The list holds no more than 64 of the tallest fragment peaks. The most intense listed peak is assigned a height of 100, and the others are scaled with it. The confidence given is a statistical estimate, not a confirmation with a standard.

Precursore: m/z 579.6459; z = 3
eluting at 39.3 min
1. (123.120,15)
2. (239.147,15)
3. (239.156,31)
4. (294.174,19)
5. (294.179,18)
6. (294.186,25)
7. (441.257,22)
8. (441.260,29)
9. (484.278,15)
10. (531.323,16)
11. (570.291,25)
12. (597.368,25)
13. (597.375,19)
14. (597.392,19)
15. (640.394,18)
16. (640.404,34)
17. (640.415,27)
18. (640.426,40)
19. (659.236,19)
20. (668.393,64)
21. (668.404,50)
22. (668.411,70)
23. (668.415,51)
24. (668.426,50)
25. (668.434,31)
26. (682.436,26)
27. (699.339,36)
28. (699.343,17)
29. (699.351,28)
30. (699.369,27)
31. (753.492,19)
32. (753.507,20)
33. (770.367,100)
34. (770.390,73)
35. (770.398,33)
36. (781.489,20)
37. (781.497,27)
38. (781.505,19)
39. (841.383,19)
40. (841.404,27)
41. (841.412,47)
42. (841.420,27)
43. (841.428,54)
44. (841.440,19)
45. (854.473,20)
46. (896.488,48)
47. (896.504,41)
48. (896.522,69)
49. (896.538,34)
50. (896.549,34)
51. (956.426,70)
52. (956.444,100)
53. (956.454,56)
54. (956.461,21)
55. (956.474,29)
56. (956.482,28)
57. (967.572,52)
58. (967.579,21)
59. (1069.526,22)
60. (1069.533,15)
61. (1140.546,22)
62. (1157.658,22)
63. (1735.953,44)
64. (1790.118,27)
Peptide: VDRLIALDAAEEFFK
ID confidence: very strong, 99%
Modifications: none
Calculated mass: 1735.9145 Da
Share of listed intensity explained: 32%
Bond coverage: 10 of 14
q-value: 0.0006
Order taken from the database: V1-L4, F14-K15
Interpreted peaks:
  294.179 y2
  441.257 y3
  484.278 b4
  570.291 y4
  597.375 b5
  640.415 a6
  668.411 b6
  699.339 y5
  753.507 a7
  770.367 y6
  781.497 b7
  841.412 y7
  896.522 b8
  956.444 y8
  967.572 b9
  1069.526 y9
  1140.546 y10

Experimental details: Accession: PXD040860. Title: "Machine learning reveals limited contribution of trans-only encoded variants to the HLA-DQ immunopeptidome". The analysed material came from Homo sapiens. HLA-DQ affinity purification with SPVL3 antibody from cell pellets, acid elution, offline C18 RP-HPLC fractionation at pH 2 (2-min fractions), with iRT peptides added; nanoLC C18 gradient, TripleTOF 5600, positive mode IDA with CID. The sample: run type: fraction series; strain: IHW09023; material: HLA-homozygous B lymphoblastoid cells; medium: RPMI with 15% fetal bovine serum and sodium pyruvate; extract: HLA-DQ-bound peptides (SPVL3 antibody affinity eluate); fraction: RP-HPLC fraction 26. There was no protease digestion in this experiment. Spectra were acquired on TripleTOF 5600.